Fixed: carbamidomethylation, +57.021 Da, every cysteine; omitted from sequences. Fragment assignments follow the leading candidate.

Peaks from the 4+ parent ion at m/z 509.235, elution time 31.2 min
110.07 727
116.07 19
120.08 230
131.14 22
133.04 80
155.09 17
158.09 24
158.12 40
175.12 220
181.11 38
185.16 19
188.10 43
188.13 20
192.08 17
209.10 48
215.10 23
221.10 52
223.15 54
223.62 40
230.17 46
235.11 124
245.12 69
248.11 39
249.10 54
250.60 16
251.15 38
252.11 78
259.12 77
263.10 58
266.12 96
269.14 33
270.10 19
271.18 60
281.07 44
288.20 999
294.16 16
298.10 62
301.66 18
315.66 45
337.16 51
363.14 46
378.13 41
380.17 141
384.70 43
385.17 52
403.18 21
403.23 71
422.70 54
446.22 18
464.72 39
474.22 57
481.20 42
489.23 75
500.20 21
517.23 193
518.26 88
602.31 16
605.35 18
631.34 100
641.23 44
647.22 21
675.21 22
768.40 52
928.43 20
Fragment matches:
175.12  y1
288.20  y2
403.23  y3
518.26  y4
631.34  y5
768.40  y6
384.70  y6^2
928.43  y7
464.72  y7^2
252.11  b2
380.17  b3
517.23  b4
259.12  b4^2
315.66  b5^2
422.70  b7^2
158.09  y1-NH3
271.18  y2-NH3
363.14  b3-NH3
500.20  b4-NH3
250.60  b4-NH3^2
489.23  a4
215.10  internal-VD
223.15  internal-HL-CO
235.11  internal-DF-CO
251.15  internal-HL
263.10  internal-DF
266.12  internal-HQ
270.10  internal-CH-CO
298.10  internal-CH
378.13  internal-DFD
403.18  internal-HQH
481.20  internal-HLDD
110.07  immonium H
120.08  immonium F
133.04  immonium C(cam)
Peptide candidates:
#1 [Carbamyl]-AHQHLVDFDCHLDDIR - 0.99
Chemical formula: C86H128N28O28S
Calculated monoisotopic mass: 2032.9174 Da
Explained intensity: 80%
Protein match: ER membrane protein complex subunit 9 (EMC9, Q9Y3B6)
Location: 168-183
Taxon: Homo sapiens
Precursor neutral mass: 2032.911 Da
Residues whose order the peaks leave open: A1-H2, V6-D7, F8-D9

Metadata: Sample from Homo sapiens. Recorded for this sample: strain: U1810; material: lung cancer cell line cells; time: 32 h after transfection; method: TMT-10plex, HiRIEF, Q Exactive. Proteolytic enzyme: trypsin. Fragmentation type: HCD.